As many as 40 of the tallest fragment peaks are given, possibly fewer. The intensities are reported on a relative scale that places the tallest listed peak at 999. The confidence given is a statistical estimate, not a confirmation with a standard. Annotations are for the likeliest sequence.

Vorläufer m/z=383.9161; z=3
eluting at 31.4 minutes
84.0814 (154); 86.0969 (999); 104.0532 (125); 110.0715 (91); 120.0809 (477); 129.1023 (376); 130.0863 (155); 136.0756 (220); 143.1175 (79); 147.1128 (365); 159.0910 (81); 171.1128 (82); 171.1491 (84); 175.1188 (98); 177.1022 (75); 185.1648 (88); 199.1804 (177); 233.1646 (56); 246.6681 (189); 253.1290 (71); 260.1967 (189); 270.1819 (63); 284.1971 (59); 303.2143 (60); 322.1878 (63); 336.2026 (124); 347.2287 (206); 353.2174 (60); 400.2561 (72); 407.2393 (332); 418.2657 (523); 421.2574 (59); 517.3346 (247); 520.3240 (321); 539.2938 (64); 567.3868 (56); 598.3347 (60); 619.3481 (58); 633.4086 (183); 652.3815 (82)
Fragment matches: imm(K-17) (84.0814) | imm(L/I) (86.0969) | imm(H) (110.0715) | y1-18 (129.1023) | y1-17 (130.0863) | VA-28 internal (143.1175) | y1 (147.1128) | VA internal (171.1128) | a2 (171.1491) | y2 (260.1967) | LVA internal (284.1971) | HAI internal (322.1878) | b3 (336.2026) | y3 (347.2287) | y4-18 (400.2561) | b4 (407.2393) | y4 (418.2657) | VHAI internal (421.2574) | y5 (517.3346) | b5 (520.3240) | b6 (633.4086)
Candidates:
1. VVHAILVASLK (confidence 0.99)
Molecular formula: C54H96N14O13
Intensity explained: 69%
Bond coverage: 8 of 10
Protein match: Peroxidase (PSYICH_LOCUS11006, A0A9P0GCZ4)
Species: Psylliodes chrysocephalus
Measured neutral mass: 1148.726 Da

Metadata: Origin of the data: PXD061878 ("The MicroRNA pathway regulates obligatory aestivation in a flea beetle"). Taxon: Psylliodes chrysocephalus. Recorded for this sample: material: whole body, adult females (pool of 4). Protein cleavage by trypsin. The mass spectrometer used was Q Exactive, with HCD as the fragmentation method.